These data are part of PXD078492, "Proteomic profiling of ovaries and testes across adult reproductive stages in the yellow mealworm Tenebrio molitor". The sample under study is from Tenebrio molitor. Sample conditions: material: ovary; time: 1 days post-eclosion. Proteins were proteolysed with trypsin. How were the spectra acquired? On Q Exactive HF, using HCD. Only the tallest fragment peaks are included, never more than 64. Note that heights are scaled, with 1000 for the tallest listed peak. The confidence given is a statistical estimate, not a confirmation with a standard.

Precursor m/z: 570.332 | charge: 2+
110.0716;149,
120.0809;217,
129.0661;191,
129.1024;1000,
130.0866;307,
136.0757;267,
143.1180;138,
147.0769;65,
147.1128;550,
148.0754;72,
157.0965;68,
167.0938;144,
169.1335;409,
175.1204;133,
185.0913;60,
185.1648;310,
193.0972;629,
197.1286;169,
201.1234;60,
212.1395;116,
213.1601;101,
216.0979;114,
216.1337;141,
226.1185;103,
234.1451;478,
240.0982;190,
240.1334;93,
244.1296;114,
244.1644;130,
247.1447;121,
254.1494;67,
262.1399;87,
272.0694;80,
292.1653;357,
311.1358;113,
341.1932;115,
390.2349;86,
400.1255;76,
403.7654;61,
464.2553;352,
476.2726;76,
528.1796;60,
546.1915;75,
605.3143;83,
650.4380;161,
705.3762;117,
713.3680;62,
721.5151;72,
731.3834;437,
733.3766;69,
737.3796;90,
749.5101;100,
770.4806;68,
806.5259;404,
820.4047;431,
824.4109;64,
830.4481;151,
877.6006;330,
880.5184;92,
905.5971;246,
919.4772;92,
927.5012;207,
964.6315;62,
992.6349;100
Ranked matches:
1) LVPVGYGIH[Carbamidomethyl]K	probable, 90%
PTMs: carbamidomethylation on H9
Calculated mass: 1138.6499 Da
Backbone bonds with an ion: 5 of 9
Source protein: SUN domain-containing protein (GEV33_013238, A0A8J6H8V3)
Protein's organism: Tenebrio molitor
Explained peaks: 129.1024 y1-H2O+, 147.1128 y1+, 731.3834 y6+, 464.2553 y8++, 185.1648 a2+, 130.0866 y1-NH3+, 136.0757 imm(Y), 927.5012 y8+, 830.4481 y7+, 110.0716 imm(H), 341.1932 y2+, 213.1601 b2+, 254.1494 internal PVG